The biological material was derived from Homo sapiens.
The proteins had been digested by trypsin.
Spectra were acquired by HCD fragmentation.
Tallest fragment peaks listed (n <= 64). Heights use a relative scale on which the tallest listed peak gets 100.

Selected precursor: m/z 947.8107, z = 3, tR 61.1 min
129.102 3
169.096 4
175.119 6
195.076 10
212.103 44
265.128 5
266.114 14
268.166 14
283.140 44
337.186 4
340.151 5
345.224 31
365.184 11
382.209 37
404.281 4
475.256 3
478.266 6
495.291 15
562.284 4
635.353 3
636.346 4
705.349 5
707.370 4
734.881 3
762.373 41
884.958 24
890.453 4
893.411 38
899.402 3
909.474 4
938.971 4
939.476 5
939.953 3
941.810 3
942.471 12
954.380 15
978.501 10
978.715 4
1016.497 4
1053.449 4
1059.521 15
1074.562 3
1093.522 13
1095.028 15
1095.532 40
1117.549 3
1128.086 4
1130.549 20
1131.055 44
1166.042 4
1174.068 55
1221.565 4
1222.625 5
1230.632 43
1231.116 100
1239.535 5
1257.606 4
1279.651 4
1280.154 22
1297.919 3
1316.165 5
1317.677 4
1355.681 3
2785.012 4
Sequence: NPAVLSAASFDGRISVYSIMGGSTDGLR (99%)
Mods: none
Intensity explained: 64%
Backbone bonds with an ion: 16 of 27
From protein: Protein transport protein Sec31A (SEC31A, O94979)
Location: 315-342
Species: Homo sapiens
Residues the ladder does not order: N1-P2, S6-A7, S9-F10, R13-S15, V16-Y17, S18-I19, G22-D25, G26-L27
Fragment ions:
175.119,y1
345.224,y3
705.349,y7
762.373,y8
893.411,y9
1093.522,y11
1355.681,y13
884.958,y17++
942.471,y18++
1059.521,y20++
1095.028,y21++
1174.068,y23++
1230.632,y24++
1280.154,y25++
212.103,b2
283.140,b3
382.209,b4
495.291,b5
1130.549,b12
195.076,b2-NH3
265.128,b3-H2O
266.114,b3-NH3
365.184,b4-NH3
478.266,b5-NH3
635.353,b7-H2O
636.346,b7-NH3
707.370,b8-NH3
734.881,b15-H2O++
909.474,b18-H2O++
941.810,precursor-H2O+++
169.096,int(PA)
268.166,int(PAV)